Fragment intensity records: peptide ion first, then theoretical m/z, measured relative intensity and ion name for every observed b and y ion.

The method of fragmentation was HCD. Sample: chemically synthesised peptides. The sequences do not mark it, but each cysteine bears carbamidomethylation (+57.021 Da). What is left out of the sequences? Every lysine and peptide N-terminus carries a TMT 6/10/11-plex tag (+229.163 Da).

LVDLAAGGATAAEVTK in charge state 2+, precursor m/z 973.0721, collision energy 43
1204.673 1% y11
1169.673 1% b11
1133.636 2% y10
1098.636 2% b10
997.588 3% b9
948.556 2% y7
926.551 6% b8
869.529 4% b7
847.509 3% y6
812.508 8% b6
776.472 5% y5
741.471 22% b5
705.434 5% y4
670.434 24% b4
576.392 12% y3
557.350 100% b3
477.323 21% y2
442.323 18% b2
376.276 24% y1
343.254 53% b1

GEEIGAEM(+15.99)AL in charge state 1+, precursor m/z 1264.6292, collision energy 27
1133.535 43% b9
1062.497 40% b8
978.445 1% y9
915.462 100% b7
849.402 2% y8
786.419 55% b6
720.360 7% y7
715.382 35% b5
658.361 88% b4
545.277 57% b3
416.234 21% b2
350.174 3% y3
287.192 4% b1

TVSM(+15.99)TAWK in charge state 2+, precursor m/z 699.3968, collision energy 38
1022.518 4% b7
968.507 5% y6
836.439 12% b6
765.401 6% b5
734.440 39% y4
664.354 7% b4
633.392 87% y3
562.355 61% y2
517.318 41% b3
430.286 63% b2
376.276 95% y1
331.218 100% b1

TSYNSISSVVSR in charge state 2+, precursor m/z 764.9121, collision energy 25
1354.705 11% b11
1267.673 11% b10
1198.606 33% y11
1168.605 22% b9
1111.574 22% y10
948.511 22% y9
895.472 22% b6
834.468 11% y8
782.388 22% b5
747.436 22% y7
695.356 22% b4
634.352 44% y6
581.313 33% b3
547.320 11% y5
460.288 11% y4
418.250 44% b2
361.219 22% y3
331.218 100% b1
262.151 11% y2
175.119 100% y1

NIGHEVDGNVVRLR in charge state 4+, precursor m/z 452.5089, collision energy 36
928.532 1% y8
813.505 2% y7
780.420 2% b5
675.865 4% y12²⁺
651.378 5% b4
647.355 5% y11²⁺
583.294 4% b9²⁺
578.825 38% y10²⁺
543.373 2% y4
526.272 2% b8²⁺
514.319 100% b3
497.761 4% b7²⁺
464.770 18% y8²⁺
457.297 16% b2
450.913 1% y12³⁺
444.304 1% y3
440.248 3% b6²⁺
431.906 8% y11³⁺
407.256 54% y7²⁺
390.714 14% b5²⁺
378.746 1% y6²⁺
344.213 27% b1
343.205 1% y9³⁺
326.192 18% b4²⁺
321.724 1% y5²⁺
288.203 4% y2
175.119 13% y1

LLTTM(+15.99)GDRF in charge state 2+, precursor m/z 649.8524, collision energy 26
977.518 87% b7
956.451 54% y8
862.491 10% b6
843.367 31% y7
805.469 25% b5
742.319 11% y6
658.434 31% b4
567.313 56% b8²⁺
557.386 32% b3
494.236 12% y4
456.338 51% b2
343.254 58% b1
322.187 100% y2
166.086 7% y1

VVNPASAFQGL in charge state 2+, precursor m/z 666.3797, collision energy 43
868.509 8% b7
797.472 13% b6
710.440 10% b5
639.403 5% b4
542.350 100% b3
428.307 21% b2
329.239 21% b1
317.182 1% y3
189.123 2% y2
132.102 6% y1

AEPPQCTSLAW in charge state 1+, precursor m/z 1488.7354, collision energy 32
1284.646 24% b10
1213.608 28% b9
1100.524 25% b8
1059.493 100% y9
1013.492 14% b7
962.440 6% y8
912.445 14% b6
752.414 17% b5
527.303 20% b3
430.250 63% b2
301.207 18% b1

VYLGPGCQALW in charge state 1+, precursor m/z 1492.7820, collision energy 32
1288.692 63% b10
1175.608 98% b9
1164.551 7% y10
1104.571 74% b8
1001.487 8% y9
976.512 37% b7
888.403 31% y8
831.382 31% y7
816.482 21% b6
759.460 3% b5
662.407 79% b4
605.386 100% b3
492.302 96% b2
329.239 50% b1
205.097 1% y1

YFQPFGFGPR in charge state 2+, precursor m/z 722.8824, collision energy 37
1173.593 10% b8
1116.572 11% b7
1052.531 51% y9
969.503 27% b6
912.482 14% b5
905.463 20% y8
777.404 65% y7
765.413 4% b4
680.352 5% y6
668.361 100% b3
540.302 51% b2
533.283 11% y5
476.262 7% y4
393.234 71% b1
329.193 11% y3
272.172 10% y2
175.119 20% y1

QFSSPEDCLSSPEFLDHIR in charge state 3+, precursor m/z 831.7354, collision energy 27
1467.662 8% b11
1380.630 5% b10
1313.685 6% y11
1293.598 6% b9
1200.601 53% y10
1180.514 26% b8
1113.569 33% y9
1026.537 100% y8
1020.484 37% b7
929.484 11% y7
907.923 11% y15²⁺
905.457 27% b6
800.441 31% y6
737.361 8% y12²⁺
679.361 71% b4
653.373 11% y5
600.804 15% y10²⁺
592.329 19% b3
557.288 26% y9²⁺
540.289 15% y4
513.772 65% y8²⁺
505.297 9% b2
425.262 19% y3
400.724 5% y6²⁺
358.229 6% b1
288.203 6% y2
175.119 11% y1

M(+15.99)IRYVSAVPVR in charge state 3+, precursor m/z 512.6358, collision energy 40
1066.592 3% b7
890.509 12% y8
727.446 13% y7
628.378 92% y6
583.334 11% b8²⁺
580.351 12% y10²⁺
541.346 15% y5
533.799 9% b7²⁺
523.809 5% y9²⁺
498.281 4% b6²⁺
470.309 12% y4
377.206 4% b1
371.240 29% y3
323.699 2% b3²⁺
314.692 5% y6²⁺
274.187 5% y2
271.176 4% y5²⁺
186.124 3% y3²⁺
175.119 100% y1